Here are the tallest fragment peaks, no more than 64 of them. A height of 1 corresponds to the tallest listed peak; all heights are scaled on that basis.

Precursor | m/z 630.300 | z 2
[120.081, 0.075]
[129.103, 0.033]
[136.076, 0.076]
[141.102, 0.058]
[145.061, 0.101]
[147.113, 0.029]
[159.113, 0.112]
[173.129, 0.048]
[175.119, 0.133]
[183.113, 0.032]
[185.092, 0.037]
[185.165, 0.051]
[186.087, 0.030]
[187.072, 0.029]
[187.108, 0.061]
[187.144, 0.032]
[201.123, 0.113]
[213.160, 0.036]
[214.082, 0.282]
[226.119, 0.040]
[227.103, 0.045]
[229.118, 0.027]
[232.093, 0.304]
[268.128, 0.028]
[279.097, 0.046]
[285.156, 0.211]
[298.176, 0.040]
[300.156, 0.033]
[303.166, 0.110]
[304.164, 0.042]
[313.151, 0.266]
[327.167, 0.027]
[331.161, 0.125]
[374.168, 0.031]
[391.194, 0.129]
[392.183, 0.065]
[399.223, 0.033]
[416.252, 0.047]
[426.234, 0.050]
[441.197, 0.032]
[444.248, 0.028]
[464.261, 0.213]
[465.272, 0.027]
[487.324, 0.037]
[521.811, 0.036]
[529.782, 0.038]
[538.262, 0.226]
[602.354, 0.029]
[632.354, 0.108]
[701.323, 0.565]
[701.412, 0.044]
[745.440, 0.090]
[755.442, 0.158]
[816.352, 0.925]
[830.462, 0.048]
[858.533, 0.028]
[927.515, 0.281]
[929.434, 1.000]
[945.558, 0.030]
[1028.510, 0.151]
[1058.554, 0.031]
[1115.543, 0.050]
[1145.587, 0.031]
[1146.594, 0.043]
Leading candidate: SGSVLDYFSER, confident, 99%
PTMs: none
Elemental formula: C55H82N14O20
Matched intensity: 71%
Cleavages seen: 9 of 10
Source protein: Mediator of RNA polymerase II transcription subunit 6 (MED6, O75586)
Residues: 26-36
Organism: Homo sapiens
Order taken from the database: S1-G2
Annotated peaks:
[120.081, 0.075] "immonium F"
[129.103, 0.033] "none"
[136.076, 0.076] "immonium Y"
[141.102, 0.058] "none"
[145.061, 0.101] "b2"
[147.113, 0.029] "none"
[159.113, 0.112] "int SV-CO"
[173.129, 0.048] "none"
[175.119, 0.133] "y1"
[183.113, 0.032] "none"
[185.092, 0.037] "none"
[185.165, 0.051] "int VL-CO"
[186.087, 0.030] "none"
[187.072, 0.029] "none"
[187.108, 0.061] "int SV"
[187.144, 0.032] "none"
[201.123, 0.113] "int LD-CO"
[213.160, 0.036] "int VL"
[214.082, 0.282] "b3-H2O"
[226.119, 0.040] "none"
[227.103, 0.045] "none"
[229.118, 0.027] "int LD"
[232.093, 0.304] "b3"
[268.128, 0.028] "none"
[279.097, 0.046] "int DY"
[285.156, 0.211] "none"
[298.176, 0.040] "none"
[300.156, 0.033] "none"
[303.166, 0.110] "a4"
[304.164, 0.042] "y2"
[313.151, 0.266] "b4-H2O"
[327.167, 0.027] "none"
[331.161, 0.125] "b4"
[374.168, 0.031] "y3-NH3"
[391.194, 0.129] "y3"
[392.183, 0.065] "int LDY"
[399.223, 0.033] "none"
[416.252, 0.047] "a5"
[426.234, 0.050] "b5-H2O"
[441.197, 0.032] "none"
[444.248, 0.028] "b5"
[464.261, 0.213] "none"
[465.272, 0.027] "none"
[487.324, 0.037] "none"
[521.811, 0.036] "none"
[529.782, 0.038] "none"
[538.262, 0.226] "y4"
[602.354, 0.029] "none"
[632.354, 0.108] "none"
[701.323, 0.565] "y5"
[701.412, 0.044] "none"
[745.440, 0.090] "none"
[755.442, 0.158] "none"
[816.352, 0.925] "y6"
[830.462, 0.048] "none"
[858.533, 0.028] "none"
[927.515, 0.281] "none"
[929.434, 1.000] "y7"
[945.558, 0.030] "none"
[1028.510, 0.151] "y8"
[1058.554, 0.031] "none"
[1115.543, 0.050] "y9"
[1145.587, 0.031] "none"
[1146.594, 0.043] "none"

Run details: The material is from Homo sapiens. Ions fragmented via HCD.